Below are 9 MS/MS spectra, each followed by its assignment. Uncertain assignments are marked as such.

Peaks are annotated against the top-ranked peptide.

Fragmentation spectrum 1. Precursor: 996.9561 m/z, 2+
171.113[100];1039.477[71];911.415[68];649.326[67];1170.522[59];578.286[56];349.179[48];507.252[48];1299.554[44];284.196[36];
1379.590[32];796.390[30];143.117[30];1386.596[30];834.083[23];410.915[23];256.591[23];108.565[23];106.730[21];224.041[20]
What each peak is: -
First choice: unknown

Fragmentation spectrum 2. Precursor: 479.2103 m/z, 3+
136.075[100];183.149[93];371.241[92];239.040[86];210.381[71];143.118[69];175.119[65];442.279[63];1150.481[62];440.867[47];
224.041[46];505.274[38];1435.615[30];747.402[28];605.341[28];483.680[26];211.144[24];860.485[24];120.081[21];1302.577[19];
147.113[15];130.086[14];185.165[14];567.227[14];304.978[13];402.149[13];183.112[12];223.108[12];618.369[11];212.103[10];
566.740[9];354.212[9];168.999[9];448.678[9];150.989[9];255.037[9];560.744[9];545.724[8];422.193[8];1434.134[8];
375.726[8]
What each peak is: -
First choice: no reliable match

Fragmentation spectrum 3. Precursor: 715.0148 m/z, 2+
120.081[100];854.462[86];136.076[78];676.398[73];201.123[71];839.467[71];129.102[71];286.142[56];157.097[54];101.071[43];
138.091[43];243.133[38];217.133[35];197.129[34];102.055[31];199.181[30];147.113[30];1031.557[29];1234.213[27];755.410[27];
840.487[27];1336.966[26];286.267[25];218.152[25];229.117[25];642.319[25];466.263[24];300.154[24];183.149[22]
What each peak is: -
First choice: no reliable match

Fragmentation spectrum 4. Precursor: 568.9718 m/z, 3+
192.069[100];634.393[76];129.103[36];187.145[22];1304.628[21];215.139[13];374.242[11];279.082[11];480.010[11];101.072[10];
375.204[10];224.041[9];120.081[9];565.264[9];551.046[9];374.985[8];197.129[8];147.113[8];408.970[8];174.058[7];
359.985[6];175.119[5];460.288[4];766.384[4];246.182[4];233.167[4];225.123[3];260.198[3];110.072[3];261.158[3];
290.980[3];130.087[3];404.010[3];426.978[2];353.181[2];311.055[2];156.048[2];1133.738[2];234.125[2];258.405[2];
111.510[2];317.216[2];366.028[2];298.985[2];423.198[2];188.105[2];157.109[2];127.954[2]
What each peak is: -
First choice: no peptide assigned

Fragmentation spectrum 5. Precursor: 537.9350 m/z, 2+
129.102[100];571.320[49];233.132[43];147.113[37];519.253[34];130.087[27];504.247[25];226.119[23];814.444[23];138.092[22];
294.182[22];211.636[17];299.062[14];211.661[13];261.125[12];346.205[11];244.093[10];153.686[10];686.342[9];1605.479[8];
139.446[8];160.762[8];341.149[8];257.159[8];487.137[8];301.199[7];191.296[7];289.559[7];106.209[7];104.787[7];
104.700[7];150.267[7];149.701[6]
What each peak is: -
First choice: unassigned

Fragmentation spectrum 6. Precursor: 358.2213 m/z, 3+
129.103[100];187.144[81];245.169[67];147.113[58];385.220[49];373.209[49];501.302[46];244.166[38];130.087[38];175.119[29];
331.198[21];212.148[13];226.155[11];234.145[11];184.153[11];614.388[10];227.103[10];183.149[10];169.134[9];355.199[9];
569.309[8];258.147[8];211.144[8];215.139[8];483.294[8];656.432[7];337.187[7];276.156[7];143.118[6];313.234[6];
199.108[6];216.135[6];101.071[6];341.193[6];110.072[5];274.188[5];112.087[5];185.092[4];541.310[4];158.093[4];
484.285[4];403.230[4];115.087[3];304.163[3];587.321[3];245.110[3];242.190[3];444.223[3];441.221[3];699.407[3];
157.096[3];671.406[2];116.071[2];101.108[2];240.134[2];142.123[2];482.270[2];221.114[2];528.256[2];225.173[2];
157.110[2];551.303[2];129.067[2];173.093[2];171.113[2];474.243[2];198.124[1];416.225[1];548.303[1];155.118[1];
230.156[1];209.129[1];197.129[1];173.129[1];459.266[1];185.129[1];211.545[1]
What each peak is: -
First choice: no peptide assigned

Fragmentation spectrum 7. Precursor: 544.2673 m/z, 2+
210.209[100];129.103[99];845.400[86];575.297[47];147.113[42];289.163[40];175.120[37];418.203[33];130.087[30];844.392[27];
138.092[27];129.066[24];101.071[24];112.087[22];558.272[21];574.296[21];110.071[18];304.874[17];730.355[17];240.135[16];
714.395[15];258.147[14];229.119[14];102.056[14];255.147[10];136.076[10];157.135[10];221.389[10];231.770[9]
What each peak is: -
First choice: no confident match

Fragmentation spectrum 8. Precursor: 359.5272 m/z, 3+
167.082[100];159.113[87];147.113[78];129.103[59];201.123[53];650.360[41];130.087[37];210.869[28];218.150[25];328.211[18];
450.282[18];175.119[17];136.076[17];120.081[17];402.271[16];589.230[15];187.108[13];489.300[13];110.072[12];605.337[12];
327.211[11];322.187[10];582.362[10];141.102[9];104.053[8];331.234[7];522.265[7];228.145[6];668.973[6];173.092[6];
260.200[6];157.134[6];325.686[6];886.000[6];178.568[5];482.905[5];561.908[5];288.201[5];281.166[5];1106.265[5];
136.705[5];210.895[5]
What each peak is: -
First choice: unknown

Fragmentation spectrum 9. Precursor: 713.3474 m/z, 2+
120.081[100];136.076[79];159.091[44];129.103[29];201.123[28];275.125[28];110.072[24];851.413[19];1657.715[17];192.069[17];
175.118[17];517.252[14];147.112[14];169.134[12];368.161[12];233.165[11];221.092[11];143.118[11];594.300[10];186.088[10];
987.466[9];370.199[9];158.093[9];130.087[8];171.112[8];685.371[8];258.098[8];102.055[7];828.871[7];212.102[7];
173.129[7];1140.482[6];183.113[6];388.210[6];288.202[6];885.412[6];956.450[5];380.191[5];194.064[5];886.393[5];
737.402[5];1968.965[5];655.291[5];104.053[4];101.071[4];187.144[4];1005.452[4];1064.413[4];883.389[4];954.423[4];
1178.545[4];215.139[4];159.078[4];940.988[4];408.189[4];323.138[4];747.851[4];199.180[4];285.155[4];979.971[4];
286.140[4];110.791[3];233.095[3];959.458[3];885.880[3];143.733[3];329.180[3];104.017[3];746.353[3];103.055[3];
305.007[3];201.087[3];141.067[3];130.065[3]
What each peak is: -
First choice: unknown

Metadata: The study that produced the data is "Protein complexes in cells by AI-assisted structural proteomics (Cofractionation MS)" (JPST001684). Sample source (organism): Bacillus subtilis subsp. subtilis str. 168. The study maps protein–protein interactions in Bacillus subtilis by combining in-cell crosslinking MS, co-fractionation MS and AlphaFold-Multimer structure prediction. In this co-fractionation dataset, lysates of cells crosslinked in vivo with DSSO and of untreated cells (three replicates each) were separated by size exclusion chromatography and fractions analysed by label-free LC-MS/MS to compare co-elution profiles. Digestion was done with trypsin. Acquisition was done on Q Exactive.